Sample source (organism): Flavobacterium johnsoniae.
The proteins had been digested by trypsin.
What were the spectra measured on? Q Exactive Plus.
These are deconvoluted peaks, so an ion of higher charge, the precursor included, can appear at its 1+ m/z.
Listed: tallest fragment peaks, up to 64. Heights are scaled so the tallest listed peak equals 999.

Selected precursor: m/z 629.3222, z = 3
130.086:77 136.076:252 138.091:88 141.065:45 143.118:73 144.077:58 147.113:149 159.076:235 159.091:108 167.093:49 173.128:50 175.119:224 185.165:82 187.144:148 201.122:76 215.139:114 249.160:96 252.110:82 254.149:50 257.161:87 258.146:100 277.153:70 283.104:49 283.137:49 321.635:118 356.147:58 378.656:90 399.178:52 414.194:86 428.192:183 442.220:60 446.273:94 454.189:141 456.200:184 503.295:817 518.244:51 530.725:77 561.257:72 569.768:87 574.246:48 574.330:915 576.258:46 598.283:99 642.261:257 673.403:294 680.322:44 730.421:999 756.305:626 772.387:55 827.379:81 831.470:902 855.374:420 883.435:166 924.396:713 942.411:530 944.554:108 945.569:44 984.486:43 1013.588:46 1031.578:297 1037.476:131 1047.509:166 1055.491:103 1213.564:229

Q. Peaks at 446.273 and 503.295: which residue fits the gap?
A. A gap of 57.022 fits glycine (G), residue mass 57.021.

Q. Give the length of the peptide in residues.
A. Its length is 18 residues.

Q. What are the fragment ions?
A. 175.119 -> y1, 446.273 -> y4, 503.295 -> y5, 574.330 -> y6, 673.403 -> y7, 730.421 -> y8, 831.470 -> y9, 944.554 -> y10, 1031.578 -> y11, 252.110 -> b2, 399.178 -> b3, 456.200 -> b4, 642.261 -> b5, 321.635 -> b5++, 756.305 -> b6, 378.656 -> b6++, 855.374 -> b7, 428.192 -> b7++, 942.411 -> b8, 1055.491 -> b9, 1213.564 -> b11, 924.396 -> b8-H2O, 1037.476 -> b9-H2O, 569.768 -> b10-H2O++, 598.283 -> b11-H2O++, 827.379 -> a7, 141.065 -> internal TG-H2O, 159.076 -> internal TG, 173.128 -> internal SL-CO, 187.144 -> internal LT-CO, 201.122 -> internal SL, 215.139 -> internal LT, 258.146 -> internal TGV

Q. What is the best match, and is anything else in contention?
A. HNFGE[+57.0215]NVSLTGVAGGTIR (confidence 0.85)

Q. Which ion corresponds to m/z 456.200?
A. For m/z 456.200, the assignment is b4: the first 4 residues (HNFG), charge 1+.

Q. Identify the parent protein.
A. SusC-like TonB-dependent receptor (Fjoh_0403, A5FMY7), residues 574 to 591.

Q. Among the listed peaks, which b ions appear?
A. b2, b3, b4, b5, b6, b7, b8, b9 and b11.

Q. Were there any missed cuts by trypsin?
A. There are none.